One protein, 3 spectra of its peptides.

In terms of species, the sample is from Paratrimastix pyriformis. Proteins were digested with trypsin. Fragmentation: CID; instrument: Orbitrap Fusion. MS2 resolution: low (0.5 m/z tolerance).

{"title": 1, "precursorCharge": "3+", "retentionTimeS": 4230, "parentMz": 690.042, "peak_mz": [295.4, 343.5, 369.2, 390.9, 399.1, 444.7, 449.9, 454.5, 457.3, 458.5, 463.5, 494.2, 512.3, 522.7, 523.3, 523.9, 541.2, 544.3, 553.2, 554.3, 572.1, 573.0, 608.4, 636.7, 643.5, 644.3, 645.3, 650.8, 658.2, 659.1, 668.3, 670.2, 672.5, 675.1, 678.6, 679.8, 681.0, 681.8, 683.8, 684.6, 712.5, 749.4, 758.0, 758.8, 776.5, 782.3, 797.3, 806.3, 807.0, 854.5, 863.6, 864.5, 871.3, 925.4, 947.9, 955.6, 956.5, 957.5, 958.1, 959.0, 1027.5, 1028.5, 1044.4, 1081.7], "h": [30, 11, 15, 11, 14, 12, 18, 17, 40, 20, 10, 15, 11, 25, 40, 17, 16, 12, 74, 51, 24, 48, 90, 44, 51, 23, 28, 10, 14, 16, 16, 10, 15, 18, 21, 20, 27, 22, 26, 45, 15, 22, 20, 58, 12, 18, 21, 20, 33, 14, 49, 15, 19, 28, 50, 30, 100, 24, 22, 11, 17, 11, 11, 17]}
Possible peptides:
* (+229.16)-LNPNEQVGVIGESGNRR - 0.99
Interpreted peaks: 295.4: y5^2; 444.7: y8^2; 494.2: y9^2; 1044.4: y10; 522.7: y10^2; 636.7: y12^2; 758.0: y14^2; 806.3: y15^2; 863.6: y16^2; 457.3: b2; 668.3: b4; 797.3: b5; 925.4: b6; 1081.7: b8; 541.2: b8^2; 947.9: b16^2

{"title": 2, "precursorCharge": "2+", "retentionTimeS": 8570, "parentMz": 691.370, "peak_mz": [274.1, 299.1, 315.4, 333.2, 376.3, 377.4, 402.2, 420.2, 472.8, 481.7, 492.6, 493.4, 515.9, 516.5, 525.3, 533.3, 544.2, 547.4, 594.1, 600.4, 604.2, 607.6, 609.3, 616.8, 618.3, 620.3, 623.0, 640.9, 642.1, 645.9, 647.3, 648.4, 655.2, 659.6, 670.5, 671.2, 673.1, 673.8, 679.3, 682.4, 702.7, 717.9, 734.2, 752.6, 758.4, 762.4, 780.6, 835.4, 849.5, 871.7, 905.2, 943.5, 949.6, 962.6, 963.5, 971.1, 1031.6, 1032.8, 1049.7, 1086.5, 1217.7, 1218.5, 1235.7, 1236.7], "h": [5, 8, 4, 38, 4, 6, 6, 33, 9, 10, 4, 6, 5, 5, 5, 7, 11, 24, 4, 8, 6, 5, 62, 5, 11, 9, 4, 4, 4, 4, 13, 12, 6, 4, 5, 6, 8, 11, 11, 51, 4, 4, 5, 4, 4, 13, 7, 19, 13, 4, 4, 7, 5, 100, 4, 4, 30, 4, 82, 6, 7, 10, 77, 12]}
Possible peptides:
* (+229.16)-FGITNSLSWQ - 0.99
Interpreted peaks: 333.2: y2; 420.2: y3; 533.3: y4; 620.3: y5; 835.4: y7; 377.4: b1; 547.4: b3; 648.4: b4; 762.4: b5; 849.5: b6; 962.6: b7; 1049.7: b8; 1235.7: b9; 402.2: y3-18; 1031.6: b8-18; 1217.7: b9-18; 682.4: parent-18^2; 963.5: b7+i; 1032.8: b8-18+i; 1236.7: b9+i

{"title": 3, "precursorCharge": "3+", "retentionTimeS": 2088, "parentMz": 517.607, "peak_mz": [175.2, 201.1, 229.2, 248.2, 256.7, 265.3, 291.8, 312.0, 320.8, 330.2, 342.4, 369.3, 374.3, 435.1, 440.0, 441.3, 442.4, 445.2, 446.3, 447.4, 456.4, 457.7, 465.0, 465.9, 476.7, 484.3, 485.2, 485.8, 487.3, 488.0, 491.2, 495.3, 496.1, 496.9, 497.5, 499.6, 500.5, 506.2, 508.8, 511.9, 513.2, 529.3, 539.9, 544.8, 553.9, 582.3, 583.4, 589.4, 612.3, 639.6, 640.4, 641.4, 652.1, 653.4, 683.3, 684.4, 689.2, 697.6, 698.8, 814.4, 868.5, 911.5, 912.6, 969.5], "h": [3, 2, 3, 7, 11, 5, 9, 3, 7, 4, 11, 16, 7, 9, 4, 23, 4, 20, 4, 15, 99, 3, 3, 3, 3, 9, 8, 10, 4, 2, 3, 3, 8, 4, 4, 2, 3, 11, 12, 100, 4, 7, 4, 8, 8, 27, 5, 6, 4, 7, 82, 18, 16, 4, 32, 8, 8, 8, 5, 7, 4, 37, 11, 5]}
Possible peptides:
* (+229.16)-GPGAQPMTHAQAR - 0.99
Interpreted peaks: 175.2: y1; 374.3: y3; 445.2: y4; 582.3: y5; 291.8: y5^2; 683.3: y6; 342.4: y6^2; 814.4: y7; 911.5: y8; 456.4: y8^2; 441.3: b3; 256.7: b4^2; 640.4: b5; 369.3: b6^2; 868.5: b7; 435.1: b7^2; 969.5: b8; 553.9: b9^2; 589.4: b10^2; 653.4: b11^2; 689.2: b12^2; 229.2: y2-17; 447.4: y8-18^2; 484.3: a4; 511.9: parent-18^3; 442.4: b3+i; 446.3: y4+i; 583.4: y5+i; 641.4: b5+i; 684.4: y6+i; 912.6: y8+i

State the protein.
4-alpha-glucanotransferase (PAPYR_1866, A0ABQ8UTR8).

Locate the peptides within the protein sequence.
LNPNEQVGVIGESGNRR (197-213), GPGAQPMTHAQAR (286-298), FGITNSLSWQ (774-783).

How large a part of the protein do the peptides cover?
The coverage comes to 40 of 1027 residues, or 4%.